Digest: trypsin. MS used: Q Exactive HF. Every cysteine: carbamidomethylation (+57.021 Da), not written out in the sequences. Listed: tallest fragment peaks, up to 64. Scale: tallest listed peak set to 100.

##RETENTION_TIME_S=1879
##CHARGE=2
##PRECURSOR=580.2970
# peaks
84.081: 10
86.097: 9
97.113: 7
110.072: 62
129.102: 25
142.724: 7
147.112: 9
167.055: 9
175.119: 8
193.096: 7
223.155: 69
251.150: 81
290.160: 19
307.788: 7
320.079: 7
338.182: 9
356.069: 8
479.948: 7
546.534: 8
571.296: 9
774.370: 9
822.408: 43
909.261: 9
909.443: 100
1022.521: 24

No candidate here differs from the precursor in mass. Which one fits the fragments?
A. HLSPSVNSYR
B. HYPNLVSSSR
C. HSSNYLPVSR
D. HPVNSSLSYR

A, peptide HLSPSVNSYR. Matched b and y ions by option: 6 for A, 2 for B, 2 for C and 4 for D.

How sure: secure
Matched peaks:
  175.119 y1
  909.443 y8
  1022.521 y9
  251.150 b2
  338.182 b3
  822.408 b8
  223.155 a2
  571.296 parent-H2O^2
  86.097 L/I immonium
  110.072 H immonium